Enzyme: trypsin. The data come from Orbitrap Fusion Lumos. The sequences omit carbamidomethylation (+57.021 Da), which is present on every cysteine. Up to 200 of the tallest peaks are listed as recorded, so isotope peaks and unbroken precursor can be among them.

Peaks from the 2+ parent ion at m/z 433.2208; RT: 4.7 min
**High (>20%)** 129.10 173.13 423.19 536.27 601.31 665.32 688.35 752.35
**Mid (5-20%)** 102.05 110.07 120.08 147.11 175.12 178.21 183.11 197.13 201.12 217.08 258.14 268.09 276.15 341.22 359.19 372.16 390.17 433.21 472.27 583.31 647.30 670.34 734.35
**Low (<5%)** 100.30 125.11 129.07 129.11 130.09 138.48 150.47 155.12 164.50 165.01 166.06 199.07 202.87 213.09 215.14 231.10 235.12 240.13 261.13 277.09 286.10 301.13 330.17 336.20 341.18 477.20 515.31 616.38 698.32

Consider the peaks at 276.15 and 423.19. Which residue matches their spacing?
Delta = 147.04; match: methionine (M) with oxidation (residue mass 147.04).

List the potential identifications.
* LSEIM[Oxidation]EK [99%]

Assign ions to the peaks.
y6+: 752.35
y6-CH4SO+: 688.35
y5+: 665.32
y3+: 423.19
a2+: 173.13
y4+: 536.27
y1-H2O+: 129.10
y5-CH4SO+: 601.31
y3-CH4SO+: 359.19
b2+: 201.12
y4-CH4SO+: 472.27
y2+: 276.15
E immonium: 102.05
y1+: 147.11
b2-H2O+: 183.11
y5-H2O+: 647.30
int(EIM[Oxidation]): 390.17
int(EIM[Oxidation]-H2O): 372.16
y2-H2O+: 258.14
int(SE): 217.08
int(M[Oxidation]E): 277.09
b3+: 330.17
y1-NH3+: 130.09
int(IM[Oxidation]): 261.13
int(SEIM[Oxidation]): 477.20
int(SE-H2O): 199.07

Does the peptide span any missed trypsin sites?
Count: 0.

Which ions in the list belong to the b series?
b2 and b3.

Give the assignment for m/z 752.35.
m/z 752.35 is labelled y6+, which refers to the last 6 residues (SEIMEK), charge 1+.